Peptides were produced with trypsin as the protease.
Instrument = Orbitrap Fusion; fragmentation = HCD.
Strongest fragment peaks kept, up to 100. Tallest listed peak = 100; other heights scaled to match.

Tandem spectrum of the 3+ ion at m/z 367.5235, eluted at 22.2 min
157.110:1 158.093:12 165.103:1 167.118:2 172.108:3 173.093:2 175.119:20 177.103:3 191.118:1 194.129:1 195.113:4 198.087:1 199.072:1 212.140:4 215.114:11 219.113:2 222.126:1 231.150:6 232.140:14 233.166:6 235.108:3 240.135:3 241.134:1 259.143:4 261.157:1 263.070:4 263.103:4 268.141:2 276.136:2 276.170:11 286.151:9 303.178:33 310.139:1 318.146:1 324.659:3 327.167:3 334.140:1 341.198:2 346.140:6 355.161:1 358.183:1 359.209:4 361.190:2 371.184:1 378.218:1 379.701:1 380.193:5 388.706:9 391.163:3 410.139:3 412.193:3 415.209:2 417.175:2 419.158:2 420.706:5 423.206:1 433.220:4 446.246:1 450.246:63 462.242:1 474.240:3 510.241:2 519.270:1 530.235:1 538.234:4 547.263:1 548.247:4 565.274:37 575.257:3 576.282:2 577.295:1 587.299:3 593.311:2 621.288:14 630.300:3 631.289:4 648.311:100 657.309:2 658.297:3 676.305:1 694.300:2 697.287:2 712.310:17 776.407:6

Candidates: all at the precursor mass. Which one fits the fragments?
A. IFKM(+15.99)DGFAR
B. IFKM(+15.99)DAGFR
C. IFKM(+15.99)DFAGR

Candidate C. Matched b and y ions by option: 6 for A, 6 for B and 8 for C.

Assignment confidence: 0.99
Fragment assignments:
  157.110 y1-H2O
  158.093 y1-NH3
  175.119 y1
  191.118 internal FA-CO
  215.114 y2-NH3
  219.113 internal FA
  232.140 y2
  233.166 a2
  235.108 internal DF-CO
  261.157 b2
  263.070 internal M(+15.99)D
  263.103 internal DF
  276.136 internal KM(+15.99)
  276.170 internal FK
  286.151 y3-NH3
  303.178 y3
  334.140 internal DFA
  388.706 y7-CH4SO^2+
  391.163 internal KM(+15.99)D
  410.139 internal M(+15.99)DF
  412.193 y7-NH3^2+
  420.706 y7^2+
  423.206 internal FKM(+15.99)
  433.220 y4-NH3
  450.246 y4
  519.270 b4-NH3
  538.234 internal FKM(+15.99)D
  547.263 y5-H2O
  548.247 y5-NH3
  565.274 y5
  648.311 y6-CH4SO
  694.300 y6-H2O
  712.310 y6
  776.407 y7-CH4SO